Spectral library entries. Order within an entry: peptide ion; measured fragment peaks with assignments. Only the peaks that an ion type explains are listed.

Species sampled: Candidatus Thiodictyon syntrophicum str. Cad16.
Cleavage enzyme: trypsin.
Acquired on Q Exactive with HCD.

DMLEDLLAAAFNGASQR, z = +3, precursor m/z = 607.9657
- 120.081  697 (immonium F)
- 219.080  961 (a2)
- 245.077  92 (internal ED)
- 247.075  675 (b2)
- 358.160  479 (internal LED)
- 390.208  478 (y3)
- 461.246  138 (y4)
- 518.268  1000 (y5)
- 615.286  202 (y6-NH3)
- 632.312  896 (y6)
- 762.350  157 (y7-NH3)
- 779.379  839 (y7)
- 833.390  195 (y8-NH3)
- 850.414  556 (y8)
- 901.433  202 (b8)
- 992.492  547 (y10)
Confidence: almost certain

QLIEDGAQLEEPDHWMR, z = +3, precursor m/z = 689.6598
- 129.066  104 (internal GA)
- 175.119  109 (y1)
- 214.155  406 (a2)
- 224.140  136 (b2-H2O)
- 225.123  80 (b2-NH3)
- 242.150  286 (b2)
- 243.135  141 (internal IE)
- 244.092  87 (internal DGA)
- 257.125  136 (internal GAQ)
- 306.160  90 (y2)
- 355.235  102 (b3)
- 372.152  84 (internal DGAQ)
- 421.195  127 (y6++)
- 492.239  290 (y3)
- 629.300  475 (y4)
- 662.296  125 (y10-NH3++)
- 683.657  355 (prec-H2O+++)
- 706.325  103 (y11++)
- 792.347  93 (y13++)
- 837.412  132 (b8-H2O)
- 841.377  1000 (y6)
- 970.420  363 (y7)
- 1099.465  448 (y8)
- 1212.549  153 (y9)
Confidence: almost certain

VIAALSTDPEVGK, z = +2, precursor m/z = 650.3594
- 129.102  26 (y1-H2O)
- 185.128  47 (internal IA)
- 185.165  831 (a2)
- 186.123  23 (y2-H2O)
- 204.134  151 (y2)
- 213.159  568 (b2)
- 227.102  151 (internal PE)
- 256.165  220 (internal IAA)
- 284.196  506 (b3)
- 303.202  197 (y3)
- 326.170  65 (internal PEV)
- 327.238  47 (a4)
- 343.197  28 (internal AALS)
- 355.234  291 (b4)
- 369.250  36 (internal IAAL)
- 383.190  27 (internal PEVG)
- 529.297  1000 (y5)
- 644.327  38 (y6)
- 745.370  132 (y7)
- 832.403  523 (y8)
- 945.488  278 (y9)
- 1016.523  239 (y10)
- 1087.563  420 (y11)
Confidence: almost certain

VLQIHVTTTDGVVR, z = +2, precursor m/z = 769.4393
- 175.119  54 (y1)
- 185.164  203 (a2)
- 209.139  64 (internal HV-CO)
- 213.159  194 (b2)
- 237.135  87 (internal HV)
- 242.149  67 (internal LQ)
- 251.150  74 (internal IH)
- 341.217  706 (b3)
- 430.276  517 (y4)
- 542.791  338 (y10++)
- 563.366  105 (a5)
- 591.362  270 (b5)
- 646.354  98 (y6)
- 654.356  195 (y12-H2O++)
- 663.362  122 (y12++)
- 690.429  298 (b6)
- 747.400  208 (y7)
- 848.445  1000 (y8)
- 947.516  778 (y9)
- 1084.572  913 (y10)
- 1197.661  242 (y11)
Confidence: almost certain